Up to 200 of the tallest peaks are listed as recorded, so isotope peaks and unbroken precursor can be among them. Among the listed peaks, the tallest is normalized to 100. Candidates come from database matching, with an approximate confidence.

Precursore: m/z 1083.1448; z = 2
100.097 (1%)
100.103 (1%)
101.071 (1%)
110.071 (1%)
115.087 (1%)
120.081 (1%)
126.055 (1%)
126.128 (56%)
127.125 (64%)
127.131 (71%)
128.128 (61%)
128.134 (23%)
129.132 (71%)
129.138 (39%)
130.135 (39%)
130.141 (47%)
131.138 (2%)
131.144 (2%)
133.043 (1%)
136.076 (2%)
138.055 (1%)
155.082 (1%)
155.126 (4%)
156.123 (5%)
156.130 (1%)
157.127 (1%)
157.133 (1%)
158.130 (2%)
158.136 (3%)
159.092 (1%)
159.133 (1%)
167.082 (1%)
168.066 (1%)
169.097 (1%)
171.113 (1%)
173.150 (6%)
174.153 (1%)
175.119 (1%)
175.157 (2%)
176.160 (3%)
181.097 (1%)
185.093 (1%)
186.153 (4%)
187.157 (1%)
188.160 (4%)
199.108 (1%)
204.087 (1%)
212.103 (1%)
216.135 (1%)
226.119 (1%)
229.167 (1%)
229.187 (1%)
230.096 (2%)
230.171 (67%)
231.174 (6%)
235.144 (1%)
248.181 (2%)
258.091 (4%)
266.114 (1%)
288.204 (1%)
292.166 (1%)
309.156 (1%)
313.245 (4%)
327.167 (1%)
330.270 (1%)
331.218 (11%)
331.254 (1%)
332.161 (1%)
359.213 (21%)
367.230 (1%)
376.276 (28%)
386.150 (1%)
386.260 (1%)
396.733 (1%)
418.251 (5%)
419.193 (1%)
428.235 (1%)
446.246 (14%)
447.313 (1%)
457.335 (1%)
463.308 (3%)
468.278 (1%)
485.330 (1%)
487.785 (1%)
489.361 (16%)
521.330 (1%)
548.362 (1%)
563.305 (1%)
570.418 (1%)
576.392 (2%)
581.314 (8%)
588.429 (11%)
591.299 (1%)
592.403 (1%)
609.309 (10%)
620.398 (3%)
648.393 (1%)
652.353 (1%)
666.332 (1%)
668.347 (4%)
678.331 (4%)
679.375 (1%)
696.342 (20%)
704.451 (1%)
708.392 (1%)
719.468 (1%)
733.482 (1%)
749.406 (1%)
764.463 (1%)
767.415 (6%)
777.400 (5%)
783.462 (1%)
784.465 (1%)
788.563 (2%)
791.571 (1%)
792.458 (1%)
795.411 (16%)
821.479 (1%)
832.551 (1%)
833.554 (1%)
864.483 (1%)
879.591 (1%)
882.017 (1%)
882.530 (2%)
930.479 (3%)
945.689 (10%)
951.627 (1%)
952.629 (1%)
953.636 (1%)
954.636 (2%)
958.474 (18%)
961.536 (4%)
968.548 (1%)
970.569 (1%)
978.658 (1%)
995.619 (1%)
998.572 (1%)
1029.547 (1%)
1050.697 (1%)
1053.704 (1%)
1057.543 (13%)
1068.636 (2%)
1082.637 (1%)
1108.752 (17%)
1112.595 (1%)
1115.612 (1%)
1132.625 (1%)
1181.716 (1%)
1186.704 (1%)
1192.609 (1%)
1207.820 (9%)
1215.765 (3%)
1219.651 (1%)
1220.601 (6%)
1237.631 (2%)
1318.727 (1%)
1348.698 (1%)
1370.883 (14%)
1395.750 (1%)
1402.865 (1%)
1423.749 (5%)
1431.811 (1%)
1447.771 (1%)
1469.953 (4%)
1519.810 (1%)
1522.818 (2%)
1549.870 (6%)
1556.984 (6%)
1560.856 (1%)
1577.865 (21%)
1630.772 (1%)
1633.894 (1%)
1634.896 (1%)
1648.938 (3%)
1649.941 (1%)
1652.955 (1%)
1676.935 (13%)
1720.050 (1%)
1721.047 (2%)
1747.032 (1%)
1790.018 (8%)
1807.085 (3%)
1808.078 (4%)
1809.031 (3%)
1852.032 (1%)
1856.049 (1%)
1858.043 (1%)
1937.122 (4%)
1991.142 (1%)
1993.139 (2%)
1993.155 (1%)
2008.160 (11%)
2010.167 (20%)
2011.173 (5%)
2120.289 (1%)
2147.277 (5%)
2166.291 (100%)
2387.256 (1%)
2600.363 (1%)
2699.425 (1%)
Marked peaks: 126.128 -> tag reporter, 127.125 -> tag reporter, 127.131 -> tag reporter, 128.128 -> tag reporter, 128.134 -> tag reporter, 129.132 -> tag reporter, 129.138 -> tag reporter, 130.135 -> tag reporter, 130.141 -> tag reporter, 131.138 -> tag reporter, 131.144 -> tag reporter, 136.076 -> imm. Y, 230.171 -> cleaved tag, 231.174 -> cleaved tag iso1, 331.218 -> a1, 359.213 -> b1, 376.276 -> y1, 418.251 -> a2, 428.235 -> b2-H2O, 446.246 -> b2, 457.335 -> int(K(tmt)V), 489.361 -> y2, 521.330 -> int(YK(tmt)), 570.418 -> y3-H2O, 581.314 -> a3, 588.429 -> y3, 591.299 -> b3-H2O, 609.309 -> b3, 620.398 -> int(VYK(tmt)), 668.347 -> a4, 678.331 -> b4-H2O, 696.342 -> b4, 719.468 -> int(VYK(tmt)V), 733.482 -> int(YK(tmt)VL), 767.415 -> a5, 777.400 -> b5-H2O, 783.462 -> int(YVYK(tmt)), 795.411 -> b5, 930.479 -> a6, 945.689 -> y4, 958.474 -> b6, 1029.547 -> a7, 1057.543 -> b7, 1108.752 -> y5, 1192.609 -> a8, 1207.820 -> y6, 1220.601 -> b8, 1370.883 -> y7, 1469.953 -> y8, 1549.870 -> a9, 1556.984 -> y9, 1577.865 -> b9, 1648.938 -> a10, 1649.941 -> a10 iso1, 1676.935 -> b10, 1720.050 -> y10, 1721.047 -> y10 iso1, 1790.018 -> b11, 1807.085 -> y11, 1808.078 -> y11 iso1
Peptide matches:
#1 (tmt)-ESYSVYVYK(tmt)VLK(tmt) (0.99)
Mods: a TMT 6/10/11-plex tag on the N-terminus, a TMT 6/10/11-plex tag on K9 and a TMT 6/10/11-plex tag on K12 | Elemental formula: C95[13C]12H168N17[15N]3O26 | Calculated mass: 2164.2752 Da | Error: -0.1 ppm | Intensity explained: 76% | Cleavages seen: 11 of 11 | Measured neutral mass: 2164.275 Da | Stretches of unproven order: none

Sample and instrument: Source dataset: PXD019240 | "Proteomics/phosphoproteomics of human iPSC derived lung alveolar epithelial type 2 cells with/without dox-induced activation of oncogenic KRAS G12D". Taxonomy: Homo sapiens. Sample conditions: strain: iPSC line with NKX2-1 GFP and SFTPC tdTomato reporters; material: iPSC-derived alveolar epithelial type 2 cells; genotype: doxycycline-inducible KRAS G12D in AAVS1; extract: whole proteome; tmt mix: doxycycline vs vehicle. Proteins were subjected to digestion with trypsin. Source instrument: Q Exactive HF-X. Note that fragments of known charge are reported as if singly charged.